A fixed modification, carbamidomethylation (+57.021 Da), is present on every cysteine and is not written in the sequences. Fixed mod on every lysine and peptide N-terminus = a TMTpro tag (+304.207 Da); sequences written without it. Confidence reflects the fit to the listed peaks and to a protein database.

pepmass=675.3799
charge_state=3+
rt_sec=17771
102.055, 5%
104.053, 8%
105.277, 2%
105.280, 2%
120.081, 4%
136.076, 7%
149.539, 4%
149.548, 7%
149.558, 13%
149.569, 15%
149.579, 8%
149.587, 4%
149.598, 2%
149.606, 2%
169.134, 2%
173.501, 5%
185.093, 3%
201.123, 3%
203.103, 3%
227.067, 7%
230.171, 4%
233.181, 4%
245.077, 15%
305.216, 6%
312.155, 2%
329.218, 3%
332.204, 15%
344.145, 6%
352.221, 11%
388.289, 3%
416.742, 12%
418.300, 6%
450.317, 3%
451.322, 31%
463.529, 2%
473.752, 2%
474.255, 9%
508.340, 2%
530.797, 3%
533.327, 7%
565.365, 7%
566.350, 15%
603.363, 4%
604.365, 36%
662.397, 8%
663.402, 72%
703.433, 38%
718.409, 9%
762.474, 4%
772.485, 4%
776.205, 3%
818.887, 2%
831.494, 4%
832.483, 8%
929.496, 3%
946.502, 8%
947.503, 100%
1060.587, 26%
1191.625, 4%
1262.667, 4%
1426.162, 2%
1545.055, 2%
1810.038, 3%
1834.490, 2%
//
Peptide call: LDAVEDLMAVPDK
Confidence in the match: 0.99
Alternatives: none
PTMs: only the fixed ones; Theoretical neutral mass: 2023.1157 Da; Cleavages seen: 12 of 12; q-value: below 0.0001; Organism: Mus musculus; Measured neutral mass: 2023.118 Da
Annotation: 947.50 -> b6; 663.40 -> y3; 703.43 -> b4; 604.37 -> b3; 451.32 -> y1; 1060.59 -> b7; 245.08 -> ED internal; 566.35 -> y2; 332.20 -> y3++; 832.48 -> b5; 104.05 -> Imm-M; 533.33 -> b2; 227.07 -> ED-H2O internal; 418.30 -> b1; 344.15 -> VED internal; 305.22 -> whole tag; 102.06 -> Imm-E; 762.47 -> y4; 1262.67 -> b9; 1191.63 -> b8; 929.50 -> b6-H2O; 312.16 -> VPD internal

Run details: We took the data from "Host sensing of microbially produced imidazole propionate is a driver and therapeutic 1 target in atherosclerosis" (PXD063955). The sample was obtained from Mus musculus. The digestion used trypsin. Instrument = Orbitrap Fusion; fragmentation = HCD.